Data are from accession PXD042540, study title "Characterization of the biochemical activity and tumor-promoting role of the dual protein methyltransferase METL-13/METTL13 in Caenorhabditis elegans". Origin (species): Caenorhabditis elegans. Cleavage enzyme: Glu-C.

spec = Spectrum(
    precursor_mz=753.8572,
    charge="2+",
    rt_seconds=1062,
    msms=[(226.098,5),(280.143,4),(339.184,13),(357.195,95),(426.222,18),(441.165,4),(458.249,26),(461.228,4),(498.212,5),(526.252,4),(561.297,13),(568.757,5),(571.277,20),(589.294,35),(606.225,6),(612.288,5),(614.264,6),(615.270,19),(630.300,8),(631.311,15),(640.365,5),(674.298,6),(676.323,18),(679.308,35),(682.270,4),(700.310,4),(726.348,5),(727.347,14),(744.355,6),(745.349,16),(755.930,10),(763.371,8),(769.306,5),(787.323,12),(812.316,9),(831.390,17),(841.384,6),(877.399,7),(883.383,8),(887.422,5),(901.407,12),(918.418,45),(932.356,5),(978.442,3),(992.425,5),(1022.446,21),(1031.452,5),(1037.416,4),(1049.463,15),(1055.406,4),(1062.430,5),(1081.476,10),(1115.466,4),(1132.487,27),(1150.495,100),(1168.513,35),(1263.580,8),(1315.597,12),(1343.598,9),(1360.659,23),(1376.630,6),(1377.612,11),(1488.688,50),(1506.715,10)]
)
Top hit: GAPLSYSSNN[Deamidated]GTPQI
P(correct): 0.98
Modifications: deamidation on N10 | Formula: C64H99N17O25 | Calculated monoisotopic mass: 1505.6998 Da | Explained intensity: 47% | Cleavages seen: 9 of 14 | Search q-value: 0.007 | Organism: Caenorhabditis elegans | Precursor neutral mass: 1505.700 Da
Ion assignments:
a6+: 561.30
b6-H2O+: 571.28
b6+: 589.29
y6-H2O+: 612.29
y6+: 630.30
b7+: 676.32
y7-H2O+: 726.35
y7+: 744.36
p-NH3++: 745.35
b8+: 763.37
y8+: 831.39
b9+: 877.40
y9-NH3+: 901.41
y9+: 918.42
b10+: 992.43
b11-H2O+: 1031.45
b11+: 1049.46
y10+: 1081.48
b12-H2O+: 1132.49
b12+: 1150.50
y11+: 1168.51
y12-H2O+: 1263.58
y13-H2O+: 1360.66